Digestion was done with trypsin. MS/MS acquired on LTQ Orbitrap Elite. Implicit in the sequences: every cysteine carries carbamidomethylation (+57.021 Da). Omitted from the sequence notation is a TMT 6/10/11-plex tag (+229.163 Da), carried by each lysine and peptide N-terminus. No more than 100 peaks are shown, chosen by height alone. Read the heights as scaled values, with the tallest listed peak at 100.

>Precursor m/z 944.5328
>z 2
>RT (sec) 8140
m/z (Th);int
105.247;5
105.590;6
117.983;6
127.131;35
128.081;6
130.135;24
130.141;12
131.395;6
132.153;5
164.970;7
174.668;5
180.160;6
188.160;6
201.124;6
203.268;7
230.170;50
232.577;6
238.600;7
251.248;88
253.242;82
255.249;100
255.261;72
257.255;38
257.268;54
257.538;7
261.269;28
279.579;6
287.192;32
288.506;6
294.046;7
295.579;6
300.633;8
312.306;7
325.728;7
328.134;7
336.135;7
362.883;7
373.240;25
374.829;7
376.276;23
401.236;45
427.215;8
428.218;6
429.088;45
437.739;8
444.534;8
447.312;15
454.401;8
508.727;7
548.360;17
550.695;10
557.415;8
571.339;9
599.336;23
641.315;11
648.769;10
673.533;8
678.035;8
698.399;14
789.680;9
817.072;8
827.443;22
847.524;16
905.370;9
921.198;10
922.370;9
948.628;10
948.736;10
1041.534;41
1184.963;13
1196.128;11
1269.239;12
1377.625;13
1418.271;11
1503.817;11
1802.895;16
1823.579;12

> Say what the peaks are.
reporter ion 127.13
reporter ion 130.14
reporter ion 130.14
tag ion 230.17
b1 287.19
a2 373.24
y1 376.28
b2 401.24
PTVE internal 427.22
y2 447.31
y3 548.36
a4 571.34
b4 599.34
PTVEVD internal 641.32
b5 698.40
b6 827.44
y5 847.52
b8 1041.53

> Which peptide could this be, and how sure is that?
GNPTVEVDLWTAK
Probability correct: 99%

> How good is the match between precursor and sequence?
Calculated m/z 944.5327 implies an error of +0.2 ppm.

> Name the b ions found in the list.
b1, b2, b4, b5, b6 and b8.